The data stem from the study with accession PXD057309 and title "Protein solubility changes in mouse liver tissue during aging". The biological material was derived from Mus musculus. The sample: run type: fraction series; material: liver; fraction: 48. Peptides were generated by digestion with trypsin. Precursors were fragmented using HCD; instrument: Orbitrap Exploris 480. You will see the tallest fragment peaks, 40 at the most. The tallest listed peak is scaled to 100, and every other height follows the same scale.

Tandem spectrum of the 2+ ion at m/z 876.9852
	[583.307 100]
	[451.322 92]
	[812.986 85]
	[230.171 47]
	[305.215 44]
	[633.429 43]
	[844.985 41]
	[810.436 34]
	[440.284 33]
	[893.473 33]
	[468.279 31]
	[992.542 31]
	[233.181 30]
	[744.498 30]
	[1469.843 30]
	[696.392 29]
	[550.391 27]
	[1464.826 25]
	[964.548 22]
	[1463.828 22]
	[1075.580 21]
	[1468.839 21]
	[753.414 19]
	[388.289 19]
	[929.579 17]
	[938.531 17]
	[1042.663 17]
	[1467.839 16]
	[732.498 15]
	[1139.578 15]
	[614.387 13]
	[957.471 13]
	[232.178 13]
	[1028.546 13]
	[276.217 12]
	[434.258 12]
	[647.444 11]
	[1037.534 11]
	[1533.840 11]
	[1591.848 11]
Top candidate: (+304.21)-YDLGGM(+15.99)VM(+15.99)VK(+304.21)
Chance of being right: 99%
Chemical formula: C65[13C]14H131N13[15N]4O22S2; Theoretical neutral mass: 1751.9447 Da; Error: +6.3 ppm; Share of listed intensity explained: 53%; Cleavages seen: 8 of 9; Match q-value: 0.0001; Taxon: Mus musculus; Measured neutral mass: 1751.956 Da; Order not shown by the fragments: V7-M8
Peak assignments: 305.215 (intact tag); 440.284 (a1); 451.322 (y1); 468.279 (b1); 550.391 (y2); 583.307 (b2); 633.429 (y3-CH4SO); 696.392 (b3); 732.498 (y4-CH4SO); 753.414 (b4); 810.436 (b5); 844.985 (p-CH4SO^2); 893.473 (b6-CH4SO); 957.471 (b6); 992.542 (b7-CH4SO); 1139.578 (b8-CH4SO)